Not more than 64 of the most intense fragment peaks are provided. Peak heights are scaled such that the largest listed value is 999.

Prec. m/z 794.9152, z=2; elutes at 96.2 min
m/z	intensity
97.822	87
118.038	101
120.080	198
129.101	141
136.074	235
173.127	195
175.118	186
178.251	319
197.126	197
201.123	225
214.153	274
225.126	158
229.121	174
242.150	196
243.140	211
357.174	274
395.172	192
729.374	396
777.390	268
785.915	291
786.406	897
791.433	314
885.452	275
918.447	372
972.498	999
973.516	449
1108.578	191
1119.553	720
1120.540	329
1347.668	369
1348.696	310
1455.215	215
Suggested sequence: QLDLFSGVAHGFAAR (confidence 98%)
Modifications: none; Precursor mass error: +0.0 ppm; Share of listed intensity explained: 54%; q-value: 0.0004; Measured neutral mass: 1587.816 Da; Peptide ends: one end was not made by the enzyme
Explained peaks:
97.822	87	?
118.038	101	?
120.080	198	imm. F
129.101	141	?
136.074	235	?
173.127	195	?
175.118	186	y1
178.251	319	?
197.126	197	?
201.123	225	?
214.153	274	a2
225.126	158	b2-17
229.121	174	?
242.150	196	b2
243.140	211	?
357.174	274	b3
395.172	192	?
729.374	396	y7
777.390	268	?
785.915	291	p-18^2+
786.406	897	p-17^2+
791.433	314	?
885.452	275	y9
918.447	372	?
972.498	999	y10
973.516	449	?
1108.578	191	?
1119.553	720	y11
1120.540	329	?
1347.668	369	y13
1348.696	310	?
1455.215	215	?

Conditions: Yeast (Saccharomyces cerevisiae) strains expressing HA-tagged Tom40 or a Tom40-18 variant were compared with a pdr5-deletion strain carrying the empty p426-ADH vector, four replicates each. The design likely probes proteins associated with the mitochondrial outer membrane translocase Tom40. Conditions of this sample: organism: Saccharomyces cerevisiae. The sample was digested using trypsin. Which fragmentation method? HCD.